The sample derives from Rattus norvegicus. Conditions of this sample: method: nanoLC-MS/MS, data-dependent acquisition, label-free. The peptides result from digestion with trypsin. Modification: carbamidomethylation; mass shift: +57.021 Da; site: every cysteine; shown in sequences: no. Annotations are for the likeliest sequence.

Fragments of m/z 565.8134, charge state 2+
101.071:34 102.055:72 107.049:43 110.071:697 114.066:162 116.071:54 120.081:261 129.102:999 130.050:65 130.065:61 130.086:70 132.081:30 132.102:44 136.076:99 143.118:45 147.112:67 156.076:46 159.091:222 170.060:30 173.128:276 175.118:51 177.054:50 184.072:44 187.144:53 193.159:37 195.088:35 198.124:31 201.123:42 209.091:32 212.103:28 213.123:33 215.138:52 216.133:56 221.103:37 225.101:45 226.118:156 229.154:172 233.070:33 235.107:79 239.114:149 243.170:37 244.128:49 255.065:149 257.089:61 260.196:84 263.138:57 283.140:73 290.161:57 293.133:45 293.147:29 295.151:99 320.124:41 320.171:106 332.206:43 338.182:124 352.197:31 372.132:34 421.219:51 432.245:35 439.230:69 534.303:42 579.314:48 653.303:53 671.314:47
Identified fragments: 132.102: y1; 260.196: y2; 432.245: y4; 579.314: y5; 290.161: y5²⁺; 201.123: b2; 338.182: b3; 439.230: b4; 243.170: y2-NH3; 320.171: b3-H2O; 421.219: b4-H2O; 534.303: b5-H2O; 173.128: a2; 320.124: FGD internal; 352.197: IHT internal; 110.071: immonium H; 120.081: immonium F
Interpretation: SIHTLFGDKL
Match probability: 0.50
Other possibilities: SLHTLFGDKL, probability 0.50
Observed mass: 1129.612 Da